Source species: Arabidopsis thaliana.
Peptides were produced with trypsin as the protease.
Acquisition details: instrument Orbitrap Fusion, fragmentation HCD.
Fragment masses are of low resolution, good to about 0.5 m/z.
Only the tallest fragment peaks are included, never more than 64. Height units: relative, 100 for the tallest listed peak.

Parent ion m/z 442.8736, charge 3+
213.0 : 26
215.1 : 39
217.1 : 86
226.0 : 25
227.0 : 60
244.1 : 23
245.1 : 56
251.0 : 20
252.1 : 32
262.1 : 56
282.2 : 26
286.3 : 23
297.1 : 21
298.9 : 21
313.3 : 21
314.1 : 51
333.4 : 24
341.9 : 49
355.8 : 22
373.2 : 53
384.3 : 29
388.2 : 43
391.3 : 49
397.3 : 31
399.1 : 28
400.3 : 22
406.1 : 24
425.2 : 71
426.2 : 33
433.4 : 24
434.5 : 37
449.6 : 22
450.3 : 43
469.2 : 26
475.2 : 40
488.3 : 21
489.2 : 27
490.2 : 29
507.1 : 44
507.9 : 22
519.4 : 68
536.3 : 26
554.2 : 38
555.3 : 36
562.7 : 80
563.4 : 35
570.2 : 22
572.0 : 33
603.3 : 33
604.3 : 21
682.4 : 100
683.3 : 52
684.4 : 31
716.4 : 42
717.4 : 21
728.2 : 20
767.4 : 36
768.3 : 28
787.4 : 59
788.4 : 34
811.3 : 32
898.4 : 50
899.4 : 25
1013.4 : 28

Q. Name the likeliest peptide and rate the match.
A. AIEDSEYKEDK [99%]

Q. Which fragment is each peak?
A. 244.1 y_2-H2O, 262.1 y_2, 314.1 b_3, 341.9 y_5++, 391.3 y_3, 406.1 y_6++, 449.6 y_7++, 507.1 y_8++, 572.0 y_9++, 682.4 y_5, 683.3 y_5 iso1, 811.3 y_6, 898.4 y_7, 899.4 y_7 iso1, 1013.4 y_8

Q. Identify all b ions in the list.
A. b3.

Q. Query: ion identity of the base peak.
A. The peak at m/z 682.4 is the ion y_5, which here means the last 5 residues (YKEDK), charge 1+.

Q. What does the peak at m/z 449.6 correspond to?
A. The peak at m/z 449.6 comes from y_7++, that is, the last 7 residues (SEYKEDK), charge 2+.